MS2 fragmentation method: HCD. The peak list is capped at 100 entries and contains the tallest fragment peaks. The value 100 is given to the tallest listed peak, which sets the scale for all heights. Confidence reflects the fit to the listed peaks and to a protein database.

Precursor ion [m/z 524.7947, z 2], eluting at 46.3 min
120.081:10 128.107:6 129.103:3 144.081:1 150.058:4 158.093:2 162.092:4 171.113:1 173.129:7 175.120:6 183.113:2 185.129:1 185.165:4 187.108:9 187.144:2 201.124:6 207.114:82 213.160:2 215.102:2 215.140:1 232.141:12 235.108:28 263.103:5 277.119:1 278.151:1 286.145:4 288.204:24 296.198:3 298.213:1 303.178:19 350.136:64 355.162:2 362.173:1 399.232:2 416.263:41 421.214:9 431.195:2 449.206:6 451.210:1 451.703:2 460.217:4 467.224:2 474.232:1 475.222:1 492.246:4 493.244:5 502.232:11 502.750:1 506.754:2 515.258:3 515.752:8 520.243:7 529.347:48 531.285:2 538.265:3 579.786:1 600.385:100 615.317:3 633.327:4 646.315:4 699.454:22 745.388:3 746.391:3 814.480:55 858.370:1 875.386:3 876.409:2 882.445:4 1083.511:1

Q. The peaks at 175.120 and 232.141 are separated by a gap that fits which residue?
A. Gap: 57.021 | Match: glycine (G) | Residue mass: 57.021

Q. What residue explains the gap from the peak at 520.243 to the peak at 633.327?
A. The gap amounts to 113.084; the matching residue is leucine or isoleucine (L/I) at residue mass 113.084.

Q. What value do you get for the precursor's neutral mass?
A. M = (m/z − 1.00728) × 2 = 1047.575 Da.

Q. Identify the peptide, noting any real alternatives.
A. SFDVAIIAGR 99%

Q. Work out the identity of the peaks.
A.
175.120: y1
232.141: y2
303.178: y3
416.263: y4
529.347: y5
600.385: y6
699.454: y7
814.480: y8
235.108: b2
350.136: b3
449.206: b4
520.243: b5
633.327: b6
158.093: y1-NH3
399.232: y4-NH3
431.195: b4-H2O
502.232: b5-H2O
615.317: b6-H2O
207.114: a2
492.246: a5
171.113: int(VA)
185.129: int(AI)
187.108: int(DV-CO)
215.102: int(DV)
263.103: int(FD)
298.213: int(AII)
362.173: int(FDV)
120.081: imm. F

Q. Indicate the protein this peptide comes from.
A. Bcl-2-like protein 15 (BCL2L15, Q5TBC7), residues 47 to 56.